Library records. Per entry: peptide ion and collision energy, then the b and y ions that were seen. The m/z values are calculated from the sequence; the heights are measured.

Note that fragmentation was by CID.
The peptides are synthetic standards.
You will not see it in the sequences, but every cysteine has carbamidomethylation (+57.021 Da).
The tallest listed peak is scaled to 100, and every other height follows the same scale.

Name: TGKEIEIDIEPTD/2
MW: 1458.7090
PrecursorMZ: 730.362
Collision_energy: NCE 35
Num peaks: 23
235.092 7 y2+
329.674 1 b6++
332.145 70 y3+
416.214 2 b4+
443.729 2 b8++
461.188 19 y4+
500.271 1 b9++
529.298 17 b5+
574.272 4 y5+
613.319 5 b11++
651.327 3 y11++
658.341 21 b6+
663.843 10 b12++
679.838 3 y12++
689.299 43 y6+
771.425 81 b7+
802.383 15 y7+
886.452 16 b8+
931.425 13 y8+
999.536 52 b9+
1044.510 3 y9+
1128.578 100 b10+
1173.552 1 y10+

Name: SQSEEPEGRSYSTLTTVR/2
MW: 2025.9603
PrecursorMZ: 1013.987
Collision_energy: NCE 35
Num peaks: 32
375.235 2 y3+
432.173 1 b4+
476.283 4 y4+
544.236 1 b10++
561.215 2 b5+
589.367 4 y5+
620.836 51 y11++
685.357 2 y12++
690.414 6 y6+
719.808 1 b13++
733.884 100 y13++
776.350 2 b14++
777.446 9 y7+
787.310 3 b7+
798.405 32 y14++
826.874 1 b15++
862.926 3 y15++
906.442 8 y16++
940.510 10 y8+
970.471 2 y17++
1000.433 7 b9+
1027.542 21 y9+
1087.465 3 b10+
1240.664 9 y11+
1250.528 4 b11+
1337.560 3 b12+
1438.608 4 b13+
1466.760 1 y13+
1551.692 7 b14+
1652.740 3 b15+
1753.787 2 b16+
1852.856 10 b17+

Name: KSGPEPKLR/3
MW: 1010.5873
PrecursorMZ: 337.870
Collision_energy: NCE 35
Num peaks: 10
175.119 2 y1+
257.179 100 y4++
288.203 4 y2+
321.700 2 y5++
370.208 4 b4+
398.737 13 y7++
416.298 4 y3+
442.253 91 y8++
499.251 13 b5+
513.351 4 y4+

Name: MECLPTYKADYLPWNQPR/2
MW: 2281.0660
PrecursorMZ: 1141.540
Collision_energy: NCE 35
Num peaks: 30
400.230 1 y3+
421.121 6 b3+
514.273 2 y4+
534.205 2 b4+
700.353 3 y5+
732.305 2 b6+
775.891 1 y12++
797.405 100 y6+
826.415 1 y13++
874.941 27 y14++
895.369 7 b7+
910.489 22 y7+
931.483 7 y15++
1011.499 22 y16++
1023.464 2 b8+
1073.553 43 y8+
1076.020 3 y17++
1094.501 11 b9+
1188.580 26 y9+
1209.528 27 b10+
1259.617 49 y10+
1372.591 9 b11+
1387.712 35 y11+
1485.675 31 b12+
1550.775 12 y12+
1651.823 7 y13+
1748.875 56 y14+
1768.807 2 b14+
1861.960 2 y15+
1882.850 3 b15+

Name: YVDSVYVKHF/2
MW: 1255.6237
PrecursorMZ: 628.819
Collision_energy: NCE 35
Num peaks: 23
263.139 42 b2+
303.145 36 y2+
347.190 4 y5++
378.166 31 b3+
396.724 7 y6++
431.240 22 y3+
440.240 19 y7++
465.198 21 b4+
477.750 7 b8++
497.753 77 y8++
530.309 27 y4+
546.280 100 b9++
547.287 37 y9++
564.266 49 b5+
693.372 94 y5+
727.330 13 b6+
792.440 22 y6+
826.398 14 b7+
879.472 39 y7+
954.493 5 b8+
994.499 98 y8+
1091.552 4 b9+
1093.568 2 y9+

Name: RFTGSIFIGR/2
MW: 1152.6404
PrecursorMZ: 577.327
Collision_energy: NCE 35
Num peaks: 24
175.119 23 y1+
232.140 10 y2+
275.143 1 b5++
303.192 2 y5++
304.177 8 b2+
345.224 11 y3+
346.708 3 y6++
375.219 2 y7++
405.224 9 b3+
461.761 4 b8++
462.246 4 b4+
490.272 10 b9++
492.293 22 y4+
499.277 5 y9++
549.278 28 b5+
605.377 11 y5+
662.362 61 b6+
692.409 13 y6+
749.430 33 y7+
809.430 97 b7+
850.478 67 y8+
922.515 59 b8+
979.536 69 b9+
997.547 100 y9+

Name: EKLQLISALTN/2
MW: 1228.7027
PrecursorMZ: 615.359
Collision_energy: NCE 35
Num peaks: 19
234.108 17 y2+
258.145 2 b2+
347.193 7 y3+
371.229 5 b3+
418.230 7 y4+
442.266 2 b8++
498.808 4 b9++
499.287 10 b4+
505.262 100 y5+
549.332 17 b10++
550.837 6 y10++
725.456 79 b6+
731.430 17 y7+
812.488 14 b7+
859.488 3 y8+
883.525 10 b8+
972.572 6 y9+
996.609 23 b9+
1097.656 17 b10+

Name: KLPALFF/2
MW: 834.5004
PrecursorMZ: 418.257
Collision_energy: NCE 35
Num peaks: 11
166.086 46 y1+
242.186 14 b2+
313.155 36 y2+
335.718 9 b6++
339.239 2 b3+
410.276 11 b4+
426.239 1 y3+
497.276 3 y4+
523.360 46 b5+
594.329 25 y5+
670.429 100 b6+

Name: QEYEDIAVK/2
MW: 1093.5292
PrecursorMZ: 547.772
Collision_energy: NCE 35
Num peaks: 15
246.181 21 y2+
258.108 13 b2+
317.218 68 y3+
337.690 1 y6++
419.221 100 y7++
421.172 6 b3+
430.302 55 y4+
483.743 2 y8++
665.241 8 b5+
674.372 70 y6+
778.325 2 b6+
837.435 63 y7+
849.362 2 b7+
948.431 6 b8+
966.478 3 y8+

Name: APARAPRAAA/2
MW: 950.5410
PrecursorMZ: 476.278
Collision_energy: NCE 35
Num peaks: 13
161.092 2 y2+
169.097 3 b2+
240.134 1 b3+
356.714 6 y7++
360.717 27 b7++
388.230 9 y4+
392.233 4 y8++
396.235 18 b4+
431.754 45 b9++
440.759 100 y9++
467.272 76 b5+
485.283 11 y5+
556.320 21 y6+

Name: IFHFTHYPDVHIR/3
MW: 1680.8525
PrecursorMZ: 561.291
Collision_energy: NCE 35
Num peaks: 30
175.119 3 y1+
213.135 5 y3++
261.160 6 b2+
262.669 6 y4++
288.203 3 y2+
368.709 59 y6++
392.200 14 b6++
398.219 14 b3+
425.262 22 y3+
450.240 30 y7++
473.732 69 b7++
518.770 9 y8++
522.259 3 b8++
524.330 28 y4+
545.287 5 b4+
569.294 3 y9++
579.772 6 b9++
629.306 3 b10++
639.357 9 y5+
642.828 45 y10++
646.335 3 b5+
697.836 5 b11++
711.357 86 y11++
736.410 100 y6+
754.378 9 b12++
783.394 20 b6+
784.891 16 y12++
899.473 8 y7+
946.457 20 b7+
1158.537 3 b9+